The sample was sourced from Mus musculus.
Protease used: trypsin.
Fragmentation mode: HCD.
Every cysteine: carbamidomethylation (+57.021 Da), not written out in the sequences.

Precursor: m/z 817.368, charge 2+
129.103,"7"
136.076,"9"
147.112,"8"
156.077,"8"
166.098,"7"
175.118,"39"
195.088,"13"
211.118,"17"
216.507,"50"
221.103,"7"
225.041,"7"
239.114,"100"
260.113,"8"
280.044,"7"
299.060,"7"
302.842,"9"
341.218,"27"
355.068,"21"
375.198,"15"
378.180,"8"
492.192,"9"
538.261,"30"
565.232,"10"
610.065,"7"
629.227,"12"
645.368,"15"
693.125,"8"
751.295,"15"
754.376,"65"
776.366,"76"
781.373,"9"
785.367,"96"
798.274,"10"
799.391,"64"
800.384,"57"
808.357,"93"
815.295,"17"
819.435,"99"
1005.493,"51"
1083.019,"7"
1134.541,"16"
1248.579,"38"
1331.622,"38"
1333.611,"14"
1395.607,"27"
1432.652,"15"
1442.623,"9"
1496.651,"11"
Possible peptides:
#1 HTM(ox)NEGEPAIYAER, probability 99%
Modified residues: oxidation on M3; Chemical formula: C68H104N20O25S; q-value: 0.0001; Organism: Mus musculus; Precursor neutral mass: 1632.721 Da
Assigned peaks: imm. Y at 136.076, y1+ at 175.118, a2+ at 211.118, b2-H2O+ at 221.103, b2+ at 239.114, y3+ at 375.198, b9++ at 492.192, y4+ at 538.261, b5-CH4SO+ at 565.232, b5+ at 629.227, b7-CH4SO+ at 751.295, precursor-CH4SO++ at 785.367, b7-NH3+ at 798.274, precursor-H2O++ at 808.357, b7+ at 815.295, y7+ at 819.435, y9+ at 1005.493, y10+ at 1134.541, y11+ at 1248.579, y12-CH4SO+ at 1331.622, y12+ at 1395.607, y13+ at 1496.651